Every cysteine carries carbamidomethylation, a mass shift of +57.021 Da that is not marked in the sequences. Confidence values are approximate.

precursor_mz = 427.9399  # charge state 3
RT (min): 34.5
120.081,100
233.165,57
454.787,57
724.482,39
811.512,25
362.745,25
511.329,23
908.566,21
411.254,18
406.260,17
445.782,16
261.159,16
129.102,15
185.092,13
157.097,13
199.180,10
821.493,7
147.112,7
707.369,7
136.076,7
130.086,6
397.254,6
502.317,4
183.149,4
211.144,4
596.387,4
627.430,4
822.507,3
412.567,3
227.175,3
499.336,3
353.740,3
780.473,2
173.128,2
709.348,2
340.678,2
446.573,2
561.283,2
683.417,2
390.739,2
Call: FIIPSPKRPVK
Confidence in the match: 99%
Theoretical neutral mass: 1280.7969 Da; Error: +0.8 ppm; Bond coverage: 7 of 10; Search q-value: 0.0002; Protein: Apolipoprotein B-100 (APOB, P04114); Taxon: Homo sapiens; Order taken from the database: F1-I2, R8-V10
Annotated peaks: 120.081: imm F, 129.102: y1-18, 130.086: y1-17, 147.112: y1, 157.097: internal PS-28, 183.149: internal IP-28, 185.092: internal PS, 199.180: internal II-28, 211.144: internal IP, 227.175: internal II, 233.165: a2, 261.159: b2, 362.745: y6^2, 397.254: y7-18^2, 406.260: y7^2, 445.782: y8-18^2, 454.787: y8^2, 499.336: y4, 511.329: y9^2, 627.430: y5, 724.482: y6, 811.512: y7, 908.566: y8

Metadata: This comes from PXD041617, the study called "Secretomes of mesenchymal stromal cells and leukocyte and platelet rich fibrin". The material is from Homo sapiens. The sample: material: L-PRF conditioned medium; extract: conditioned medium, 3 kDa ultrafiltration. The protease used was trypsin. Tandem mass spectra were obtained on LTQ Orbitrap Elite by means of HCD fragmentation.